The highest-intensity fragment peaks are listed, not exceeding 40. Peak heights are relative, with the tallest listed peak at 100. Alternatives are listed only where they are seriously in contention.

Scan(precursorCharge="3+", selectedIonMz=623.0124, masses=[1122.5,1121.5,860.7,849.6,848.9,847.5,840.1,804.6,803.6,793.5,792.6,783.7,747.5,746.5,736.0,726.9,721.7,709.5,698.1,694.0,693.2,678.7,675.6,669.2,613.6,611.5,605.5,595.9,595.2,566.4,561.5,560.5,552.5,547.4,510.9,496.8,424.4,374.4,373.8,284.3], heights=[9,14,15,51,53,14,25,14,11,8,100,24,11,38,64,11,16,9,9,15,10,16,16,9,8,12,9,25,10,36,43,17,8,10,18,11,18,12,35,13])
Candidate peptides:
1) GLLLDGAHGWTPTLFIR, probable, 90%
Formula: C88H135N23O22 | Calculated monoisotopic mass: 1866.0152 Da | Mass error: +0.1 ppm | Bonds covered: 6 of 16
Peak labels: [(746.5, "y6"), (373.8, "y6++"), (847.5, "y7"), (424.4, "y7++"), (678.7, "y12++"), (736.0, "y13++"), (792.6, "y14++"), (848.9, "y15++"), (566.4, "y15+++"), (284.3, "b3"), (510.9, "b10++"), (1121.5, "b11"), (561.5, "b11++"), (605.5, "y10-H2O++"), (726.9, "y13-H2O++"), (840.1, "y15-H2O++"), (552.5, "b11-H2O++"), (747.5, "y6 13C"), (1122.5, "b11 13C")]

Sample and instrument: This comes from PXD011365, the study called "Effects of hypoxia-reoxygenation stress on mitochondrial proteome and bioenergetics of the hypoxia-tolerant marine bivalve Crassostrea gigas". Organism: Magallana gigas. Sample conditions: material: gill mitochondria; extract: phosphoprotein-enriched mitochondrial proteins. The digesting enzyme was trypsin. Fragment masses are of low resolution, good to about 0.5 m/z.